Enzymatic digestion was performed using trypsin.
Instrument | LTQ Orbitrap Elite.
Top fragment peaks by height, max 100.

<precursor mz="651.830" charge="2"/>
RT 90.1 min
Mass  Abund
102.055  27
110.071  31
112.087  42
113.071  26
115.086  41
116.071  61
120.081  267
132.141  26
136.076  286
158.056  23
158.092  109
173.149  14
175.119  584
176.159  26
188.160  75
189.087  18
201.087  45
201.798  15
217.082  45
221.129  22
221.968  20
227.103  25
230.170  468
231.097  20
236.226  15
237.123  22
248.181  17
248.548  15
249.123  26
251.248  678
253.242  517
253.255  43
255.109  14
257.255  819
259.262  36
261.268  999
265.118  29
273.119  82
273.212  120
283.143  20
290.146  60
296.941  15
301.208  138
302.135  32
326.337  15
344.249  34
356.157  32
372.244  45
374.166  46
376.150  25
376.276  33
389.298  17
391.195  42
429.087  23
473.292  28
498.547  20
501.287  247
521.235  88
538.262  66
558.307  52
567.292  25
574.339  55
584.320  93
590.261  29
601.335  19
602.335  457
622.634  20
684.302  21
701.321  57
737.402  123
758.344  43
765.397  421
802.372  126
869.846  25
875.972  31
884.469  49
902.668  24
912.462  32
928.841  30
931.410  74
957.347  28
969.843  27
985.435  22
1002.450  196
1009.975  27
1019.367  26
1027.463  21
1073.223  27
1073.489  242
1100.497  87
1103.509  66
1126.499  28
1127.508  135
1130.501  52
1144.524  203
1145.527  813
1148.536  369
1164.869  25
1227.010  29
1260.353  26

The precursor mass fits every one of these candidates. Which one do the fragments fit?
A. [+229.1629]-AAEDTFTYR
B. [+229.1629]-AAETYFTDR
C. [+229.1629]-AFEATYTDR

Pick B, [+229.1629]-AAETYFTDR.

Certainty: 99%
Labelled peaks:
102.055: imm(E)
112.087: imm(R-NH3)
120.081: imm(F)
136.076: imm(Y)
158.092: y1-NH3
175.119: y1
230.170: cleaved tag
273.119: y2-NH3
273.212: a1
290.146: y2
301.208: b1
302.135: internal AET
344.249: a2
372.244: b2
374.166: y3-NH3
391.195: y3
473.292: a3
501.287: b3
521.235: y4-NH3
538.262: y4
574.339: a4
584.320: b4-H2O
602.335: b4
684.302: y5-NH3
701.321: y5
737.402: a5
765.397: b5
802.372: y6
884.469: a6
912.462: b6
931.410: y7
985.435: y8-NH3
1002.450: y8